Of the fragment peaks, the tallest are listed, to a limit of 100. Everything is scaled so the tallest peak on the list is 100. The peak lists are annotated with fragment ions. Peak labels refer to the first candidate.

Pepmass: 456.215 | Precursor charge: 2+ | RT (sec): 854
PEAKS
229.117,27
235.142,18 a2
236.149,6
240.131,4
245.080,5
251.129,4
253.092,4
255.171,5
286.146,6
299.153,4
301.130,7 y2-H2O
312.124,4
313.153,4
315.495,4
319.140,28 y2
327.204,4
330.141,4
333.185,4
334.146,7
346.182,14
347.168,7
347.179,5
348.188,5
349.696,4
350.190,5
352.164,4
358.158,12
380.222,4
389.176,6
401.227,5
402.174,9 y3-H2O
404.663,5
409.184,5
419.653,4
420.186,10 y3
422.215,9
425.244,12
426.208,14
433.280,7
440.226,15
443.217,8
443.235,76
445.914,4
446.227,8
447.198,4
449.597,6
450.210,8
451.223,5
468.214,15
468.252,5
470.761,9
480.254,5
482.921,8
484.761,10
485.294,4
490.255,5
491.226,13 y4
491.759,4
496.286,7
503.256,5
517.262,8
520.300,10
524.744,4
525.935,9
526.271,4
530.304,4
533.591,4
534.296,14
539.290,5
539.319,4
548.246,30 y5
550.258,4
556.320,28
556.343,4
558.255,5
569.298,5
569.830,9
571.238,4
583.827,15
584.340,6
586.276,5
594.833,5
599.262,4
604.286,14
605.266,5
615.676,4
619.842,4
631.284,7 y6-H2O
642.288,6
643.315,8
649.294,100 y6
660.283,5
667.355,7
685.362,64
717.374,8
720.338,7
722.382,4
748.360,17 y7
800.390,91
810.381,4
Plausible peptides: {"YVTGATHY": "99%"}
Modified residues: none
Elemental formula: C42H58N10O13
Explained intensity: 22%
Bonds covered: 6 of 7
Source protein: P24 oleosin-like (LOC101492171, A0A1S2XSP2)
Protein positions: 39-46
Organism: Cicer arietinum
Termini: one end was not made by the enzyme
Residues whose order the peaks leave open: H7-Y8

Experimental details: MS used: timsTOF Pro.